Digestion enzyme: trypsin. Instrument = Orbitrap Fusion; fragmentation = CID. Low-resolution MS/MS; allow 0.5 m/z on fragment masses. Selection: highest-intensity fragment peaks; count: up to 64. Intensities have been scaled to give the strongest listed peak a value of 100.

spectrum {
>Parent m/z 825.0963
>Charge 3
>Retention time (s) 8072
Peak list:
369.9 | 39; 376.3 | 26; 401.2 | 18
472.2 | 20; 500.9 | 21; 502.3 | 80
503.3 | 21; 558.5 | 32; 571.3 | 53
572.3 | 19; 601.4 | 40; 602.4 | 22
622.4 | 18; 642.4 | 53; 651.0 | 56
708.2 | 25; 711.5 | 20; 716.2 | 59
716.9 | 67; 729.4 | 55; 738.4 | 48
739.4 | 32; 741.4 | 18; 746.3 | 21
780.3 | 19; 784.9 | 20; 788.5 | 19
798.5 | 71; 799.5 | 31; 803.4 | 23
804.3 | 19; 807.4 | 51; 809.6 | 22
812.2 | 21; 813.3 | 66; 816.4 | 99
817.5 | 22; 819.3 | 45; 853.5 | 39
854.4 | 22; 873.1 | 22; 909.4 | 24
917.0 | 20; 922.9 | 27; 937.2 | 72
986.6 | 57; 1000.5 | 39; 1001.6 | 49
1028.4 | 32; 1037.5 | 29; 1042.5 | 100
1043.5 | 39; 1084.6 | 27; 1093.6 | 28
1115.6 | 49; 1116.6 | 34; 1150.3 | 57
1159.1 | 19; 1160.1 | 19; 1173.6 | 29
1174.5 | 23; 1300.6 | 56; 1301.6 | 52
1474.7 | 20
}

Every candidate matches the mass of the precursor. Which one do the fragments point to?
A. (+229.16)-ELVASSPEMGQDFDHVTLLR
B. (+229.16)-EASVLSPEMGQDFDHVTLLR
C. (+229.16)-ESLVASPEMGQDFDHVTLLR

The peptide is (+229.16)-ELVASSPEMGQDFDHVTLLR (A). b and y ions matched: 28 for A, 24 for B and 24 for C.

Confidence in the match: strong
Annotation:
369.9: y_6(2+)
401.2: y_3
472.2: b_2
500.9: y_8(2+)
502.3: y_4
503.3: y_4 iso1
558.5: y_9(2+)
571.3: b_3
572.3: b_3 iso1
601.4: y_5
622.4: y_10(2+)
642.4: b_4
651.0: y_11(2+)
711.5: b_5-18
716.2: y_12(2+)
729.4: b_5
738.4: y_6
788.5: a_6
798.5: b_6-18
799.5: b_6-18 iso1
816.4: b_6
817.5: b_6 iso1
819.3: p-18(3+)
853.5: y_7
854.4: y_7 iso1
873.1: y_15(2+)
937.2: b_15(2+)
986.6: b_16(2+)
1000.5: y_8
1001.6: y_18(2+)
1037.5: b_17(2+)
1042.5: b_8
1043.5: b_8 iso1
1084.6: b_18-18(2+)
1093.6: b_18(2+)
1115.6: y_9
1116.6: y_9 iso1
1150.3: b_19(2+)
1173.6: b_9
1174.5: b_9 iso1
1300.6: y_11
1301.6: y_11 iso1